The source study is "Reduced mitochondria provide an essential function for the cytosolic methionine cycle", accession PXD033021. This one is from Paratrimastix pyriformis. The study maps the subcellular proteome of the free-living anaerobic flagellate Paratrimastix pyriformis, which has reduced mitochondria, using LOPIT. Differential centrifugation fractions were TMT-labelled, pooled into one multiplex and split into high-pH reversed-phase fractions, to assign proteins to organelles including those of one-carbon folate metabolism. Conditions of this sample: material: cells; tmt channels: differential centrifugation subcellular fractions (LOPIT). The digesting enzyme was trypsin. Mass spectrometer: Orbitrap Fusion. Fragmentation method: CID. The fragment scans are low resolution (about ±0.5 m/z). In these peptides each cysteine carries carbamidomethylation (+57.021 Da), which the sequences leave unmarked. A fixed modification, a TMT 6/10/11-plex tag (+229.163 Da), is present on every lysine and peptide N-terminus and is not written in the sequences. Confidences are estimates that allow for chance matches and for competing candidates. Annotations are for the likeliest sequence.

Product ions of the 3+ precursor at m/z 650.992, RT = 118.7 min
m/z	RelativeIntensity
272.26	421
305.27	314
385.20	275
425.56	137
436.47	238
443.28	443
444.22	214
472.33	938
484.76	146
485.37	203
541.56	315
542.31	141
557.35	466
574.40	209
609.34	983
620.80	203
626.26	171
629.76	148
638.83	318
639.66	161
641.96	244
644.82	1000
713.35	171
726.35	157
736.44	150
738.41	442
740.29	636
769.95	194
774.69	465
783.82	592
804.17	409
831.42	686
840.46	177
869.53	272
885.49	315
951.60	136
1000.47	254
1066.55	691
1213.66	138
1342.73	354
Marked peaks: 272.26 = y2 | 385.20 = y3 | 472.33 = y4 | 609.34 = y5 | 305.27 = y5²⁺ | 738.41 = y6 | 885.49 = y7 | 443.28 = y7²⁺ | 1000.47 = y8 | 574.40 = y9²⁺ | 804.17 = y13²⁺ | 557.35 = b3 | 951.60 = b6 | 1066.55 = b7 | 1213.66 = b8 | 1342.73 = b9 | 740.29 = b10²⁺ | 783.82 = b11²⁺ | 840.46 = b12²⁺ | 831.42 = b12-H2O²⁺
Shortlist: {"DVLSCFDFEHSIPR": "almost certain"}
PTMs: only the fixed ones
Monoisotopic mass: 1949.9508 Da
Matched intensity: 64%
Bonds covered: 10 of 13
Protein: HECT E3 ubiquitin ligase (PAPYR_11101, A0ABQ8U8Q8)
Location: 3042-3055
Organism: Paratrimastix pyriformis
Measured neutral mass: 1949.954 Da